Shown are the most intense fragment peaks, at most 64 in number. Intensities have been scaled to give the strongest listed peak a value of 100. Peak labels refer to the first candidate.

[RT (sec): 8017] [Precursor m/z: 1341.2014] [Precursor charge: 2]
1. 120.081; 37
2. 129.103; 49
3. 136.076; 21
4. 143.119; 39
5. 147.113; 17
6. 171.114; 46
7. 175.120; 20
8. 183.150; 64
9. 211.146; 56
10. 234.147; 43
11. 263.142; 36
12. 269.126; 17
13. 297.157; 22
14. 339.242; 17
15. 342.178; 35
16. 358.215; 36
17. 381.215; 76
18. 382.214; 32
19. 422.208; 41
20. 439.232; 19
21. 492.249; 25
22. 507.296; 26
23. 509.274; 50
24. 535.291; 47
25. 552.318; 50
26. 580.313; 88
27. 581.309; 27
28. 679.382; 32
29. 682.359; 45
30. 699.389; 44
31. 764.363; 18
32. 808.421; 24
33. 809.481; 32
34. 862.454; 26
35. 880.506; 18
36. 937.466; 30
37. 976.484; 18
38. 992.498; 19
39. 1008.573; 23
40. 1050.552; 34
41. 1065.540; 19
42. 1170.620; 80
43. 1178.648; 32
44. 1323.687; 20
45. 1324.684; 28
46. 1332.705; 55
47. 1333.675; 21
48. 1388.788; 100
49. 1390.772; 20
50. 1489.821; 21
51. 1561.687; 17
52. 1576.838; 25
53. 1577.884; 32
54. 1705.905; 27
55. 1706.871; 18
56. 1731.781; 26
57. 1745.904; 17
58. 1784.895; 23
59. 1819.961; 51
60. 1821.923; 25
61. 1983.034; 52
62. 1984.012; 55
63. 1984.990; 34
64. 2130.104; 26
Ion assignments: 147.113 [y1] | 234.147 [y2] | 381.215 [y3] | 509.274 [y4] | 580.313 [y5] | 679.382 [y6] | 808.421 [y7] | 937.466 [y8] | 1050.552 [y9] | 1178.648 [y10] | 1388.788 [y12] | 1489.821 [y13] | 1705.905 [y15] | 1819.961 [y16] | 1983.034 [y17] | 2130.104 [y18] | 1065.540 [y18++] | 1170.620 [y20++] | 171.114 [b2] | 342.178 [b4] | 439.232 [b5] | 552.318 [b6] | 699.389 [b7] | 862.454 [b8] | 976.484 [b9] | 129.103 [y1-H2O] | 492.249 [y4-NH3] | 422.208 [b5-NH3] | 535.291 [b6-NH3] | 682.359 [b7-NH3] | 1984.990 [b18-H2O] | 143.119 [a2] | 1332.705 [precursor-NH3++] | 183.150 [internal PL-CO] | 211.146 [internal PL] | 269.126 [internal GNP] | 339.242 [internal PIK] | 358.215 [internal PLF] | 764.363 [internal PLFYNE] | 120.081 [imm. F] | 136.076 [imm. Y]
Likeliest peptide: GLGNPLFYNESTPIKLEEVAQFSK
Posterior probability: 0.99
Modified residues: none
Explained intensity: 74%
Backbone bonds with an ion: 19 of 23
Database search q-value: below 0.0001
Residues whose order the peaks leave open: G1-L2, G3-N4, E10-S11, P13-I14

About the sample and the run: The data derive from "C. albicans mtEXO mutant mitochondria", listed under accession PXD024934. The biological source of the sample is Candida albicans. Experimental condition: material: isolated mitochondria; extract: FASP trypsin digest. Digested with trypsin. Which instrument and fragmentation? LTQ Orbitrap Elite and HCD.